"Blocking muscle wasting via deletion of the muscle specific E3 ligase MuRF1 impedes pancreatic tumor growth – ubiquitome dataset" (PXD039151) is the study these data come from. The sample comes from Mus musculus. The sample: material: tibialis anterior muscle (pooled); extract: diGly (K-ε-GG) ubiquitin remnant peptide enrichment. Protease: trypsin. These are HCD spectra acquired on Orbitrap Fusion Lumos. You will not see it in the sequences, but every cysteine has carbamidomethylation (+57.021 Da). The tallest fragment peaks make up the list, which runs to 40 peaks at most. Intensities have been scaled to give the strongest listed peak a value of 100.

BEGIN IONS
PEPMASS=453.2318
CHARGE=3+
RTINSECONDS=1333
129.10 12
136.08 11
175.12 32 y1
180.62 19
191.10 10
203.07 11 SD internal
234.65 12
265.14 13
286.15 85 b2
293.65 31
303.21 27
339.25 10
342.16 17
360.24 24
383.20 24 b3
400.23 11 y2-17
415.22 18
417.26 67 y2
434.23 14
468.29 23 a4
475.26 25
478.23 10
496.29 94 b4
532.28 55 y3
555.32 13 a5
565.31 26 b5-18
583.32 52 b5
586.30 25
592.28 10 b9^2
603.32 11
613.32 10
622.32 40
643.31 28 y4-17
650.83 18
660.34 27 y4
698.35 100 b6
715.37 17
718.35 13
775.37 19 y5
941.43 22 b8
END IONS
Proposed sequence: [+42.0106]-SRPLSDQDK[+114.0429]R (prob. 0.99)
Chemical formula: C54H92N20O21 | Calculated mass: 1356.6746 Da | Error: -0.7 ppm | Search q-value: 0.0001 | From protein: Glycogen phosphorylase, muscle form (Pygm, Q9WUB3) | Species: Mus musculus | Residues whose order the peaks leave open: S1-R2